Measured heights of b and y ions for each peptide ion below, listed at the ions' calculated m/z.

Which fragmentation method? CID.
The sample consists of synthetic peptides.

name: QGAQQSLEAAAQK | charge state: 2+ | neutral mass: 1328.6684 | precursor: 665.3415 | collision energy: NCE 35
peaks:
257.124,16.0 b3;275.171,8.0 y2;346.208,32.0 y3;385.183,12.0 b4;417.246,36.0 y4;488.283,52.0 y5;513.242,4.0 b5;537.283,4.0 y10(2+);572.801,4.0 y11(2+);600.274,4.0 b6;
617.325,60.0 y6;713.358,4.0 b7;730.409,36.0 y7;817.441,100.0 y8;842.400,8.0 b8;913.437,4.0 b9;945.500,48.0 y9;984.474,8.0 b10;1055.512,8.0 b11;1073.559,16.0 y10;
1144.596,8.0 y11;1183.570,8.0 b12

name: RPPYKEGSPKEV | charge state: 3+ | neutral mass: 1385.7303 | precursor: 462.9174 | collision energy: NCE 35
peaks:
236.642,3.0 y4(2+);247.129,3.0 y2;254.161,10.0 b2;257.642,1.0 b4(2+);280.158,1.0 y5(2+);321.690,4.0 b5(2+);351.214,2.0 b3;373.190,4.0 y7(2+);375.224,9.0 y3;386.211,43.0 b6(2+);
414.722,20.0 b7(2+);437.237,15.0 y8(2+);458.238,3.0 b8(2+);472.277,16.0 y4;506.764,12.0 b9(2+);514.277,42.0 b4;559.309,7.0 y5;567.295,7.0 y10(2+);570.812,100.0 b10(2+);616.330,47.0 y6;
635.333,45.0 b11(2+);642.372,36.0 b5;745.373,16.0 y7;915.468,4.0 b8

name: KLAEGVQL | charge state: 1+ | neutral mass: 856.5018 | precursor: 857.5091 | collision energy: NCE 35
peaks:
242.186,3.0 b2;260.160,4.0 y2;313.223,3.0 b3;359.229,1.0 y3;416.250,2.0 y4;442.266,21.0 b4;499.287,63.0 b5;545.293,8.0 y5;598.356,98.0 b6;616.330,15.0 y6;
726.414,100.0 b7;729.414,7.0 y7

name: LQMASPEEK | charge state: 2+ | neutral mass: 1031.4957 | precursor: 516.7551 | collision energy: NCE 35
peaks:
242.150,41.0 b2;276.155,2.0 y2;373.190,8.0 b3;444.228,5.0 b4;460.213,5.0 y8(2+);502.251,7.0 y4;531.260,2.0 b5;589.283,13.0 y5;660.320,23.0 y6;757.355,2.0 b7;
791.360,100.0 y7;886.398,1.0 b8